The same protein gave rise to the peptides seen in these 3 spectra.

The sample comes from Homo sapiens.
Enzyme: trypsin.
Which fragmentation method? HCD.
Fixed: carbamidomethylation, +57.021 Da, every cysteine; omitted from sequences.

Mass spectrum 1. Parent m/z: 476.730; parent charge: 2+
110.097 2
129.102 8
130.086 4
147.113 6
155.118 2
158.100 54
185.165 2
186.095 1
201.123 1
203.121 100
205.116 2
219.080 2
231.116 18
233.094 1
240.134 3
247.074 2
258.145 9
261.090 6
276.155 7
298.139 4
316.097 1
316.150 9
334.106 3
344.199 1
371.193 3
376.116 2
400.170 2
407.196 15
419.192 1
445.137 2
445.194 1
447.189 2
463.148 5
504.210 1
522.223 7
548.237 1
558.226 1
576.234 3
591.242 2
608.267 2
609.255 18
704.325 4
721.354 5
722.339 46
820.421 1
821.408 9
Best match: MVLSN[Deamidated]MEK
P(correct): 0.90
Ions assigned: y1-H2O+ (129.102); y1-NH3+ (130.086); y1+ (147.113); int(LS) (201.123); a2+ (203.121); int(N[Deamidated]M-CO) (219.080); b2+ (231.116); int(ME-CO) (233.094); int(N[Deamidated]M) (247.074); y2-H2O+ (258.145); int(ME) (261.090); y2+ (276.155); int(LSN[Deamidated]-H2O) (298.139); int(SN[Deamidated]M-H2O) (316.097); int(LSN[Deamidated]) (316.150); int(SN[Deamidated]M) (334.106); b3+ (344.199); int(N[Deamidated]ME) (376.116); y3+ (407.196); int(LSN[Deamidated]M) (447.189); int(SN[Deamidated]ME) (463.148); y4-H2O+ (504.210); y4+ (522.223); y5-H2O+ (591.242); y5+ (609.255); y6-H2O+ (704.325); y6+ (722.339); y7+ (821.408)

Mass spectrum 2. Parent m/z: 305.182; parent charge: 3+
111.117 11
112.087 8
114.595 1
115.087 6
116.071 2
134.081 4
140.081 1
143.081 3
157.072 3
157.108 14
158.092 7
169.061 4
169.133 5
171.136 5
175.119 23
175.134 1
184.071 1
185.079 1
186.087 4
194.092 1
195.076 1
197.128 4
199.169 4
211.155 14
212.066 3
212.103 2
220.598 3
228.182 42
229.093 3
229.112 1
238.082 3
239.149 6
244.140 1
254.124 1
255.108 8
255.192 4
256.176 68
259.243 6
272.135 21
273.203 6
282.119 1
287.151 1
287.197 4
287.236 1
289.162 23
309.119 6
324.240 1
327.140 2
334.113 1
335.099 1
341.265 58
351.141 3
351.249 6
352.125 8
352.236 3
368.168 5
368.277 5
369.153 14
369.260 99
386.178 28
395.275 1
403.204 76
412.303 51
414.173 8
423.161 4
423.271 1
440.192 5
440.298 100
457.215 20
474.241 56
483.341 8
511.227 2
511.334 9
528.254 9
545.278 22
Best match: RVIAANNR
P(correct): 0.99
Ions assigned: Imm-R-NH3 (112.087); int(AA-CO) (115.087); int(AA) (143.081); y1-H2O+ (157.108); y1-NH3+ (158.092); y1+ (175.119); int(AN) (186.087); a2+ (228.182); int(NN) (229.093); y4-NH3++ (229.112); b2-NH3+ (239.149); b2+ (256.176); y2-NH3+ (272.135); y2+ (289.162); a3+ (341.265); b3-H2O+ (351.249); b3-NH3+ (352.236); b3+ (369.260); y3-NH3+ (386.178); y3+ (403.204); a4+ (412.303); b4-NH3+ (423.271); b4+ (440.298); y4-NH3+ (457.215); y4+ (474.241); a5+ (483.341); b5+ (511.334); y5-NH3+ (528.254); y5+ (545.278)

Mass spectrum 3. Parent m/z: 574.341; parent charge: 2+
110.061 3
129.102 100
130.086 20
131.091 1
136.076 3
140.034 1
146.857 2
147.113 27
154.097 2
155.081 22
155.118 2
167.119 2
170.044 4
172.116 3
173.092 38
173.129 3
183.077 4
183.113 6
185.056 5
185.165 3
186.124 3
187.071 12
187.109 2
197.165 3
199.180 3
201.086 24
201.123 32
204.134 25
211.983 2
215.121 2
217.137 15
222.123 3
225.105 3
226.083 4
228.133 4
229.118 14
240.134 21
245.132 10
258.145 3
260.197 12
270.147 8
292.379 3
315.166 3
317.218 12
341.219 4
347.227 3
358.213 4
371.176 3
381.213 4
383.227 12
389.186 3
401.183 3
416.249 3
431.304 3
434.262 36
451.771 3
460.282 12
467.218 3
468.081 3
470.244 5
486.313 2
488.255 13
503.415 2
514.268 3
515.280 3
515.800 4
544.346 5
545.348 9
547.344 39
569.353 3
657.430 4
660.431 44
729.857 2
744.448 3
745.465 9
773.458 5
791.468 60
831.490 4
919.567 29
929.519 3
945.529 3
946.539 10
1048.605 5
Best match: VEKMLISSIK
P(correct): 0.99
Ions assigned: y1-H2O+ (129.102); y1-NH3+ (130.086); y1-NH3+ iso1 (131.091); y1+ (147.113); a2+ (201.123); int(ML-CO) (217.137); b2+ (229.118); int(EK-H2O) (240.134); int(ML) (245.132); int(EK) (258.145); y2+ (260.197); y3+ (347.227); int(MLI) (358.213); int(EKM-H2O) (371.176); int(EKM) (389.186); y4-H2O+ (416.249); y4+ (434.262); y8-NH3++ (451.771); y8++ (460.282); b4-H2O+ (470.244); int(KMLI) (486.313); b4+ (488.255); y9-H2O++ (515.800); y5+ (547.344); y6+ (660.431); y7-H2O+ (773.458); y7+ (791.468); y8+ (919.567); y9+ (1048.605)

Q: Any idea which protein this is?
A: Inositol monophosphatase 1 (IMPA1, P29218).

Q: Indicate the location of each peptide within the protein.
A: VEKMLISSIK (50-59), MVLSNMEK (174-181), RVIAANNR (249-256).

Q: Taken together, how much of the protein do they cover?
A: 26/277 residues (9%).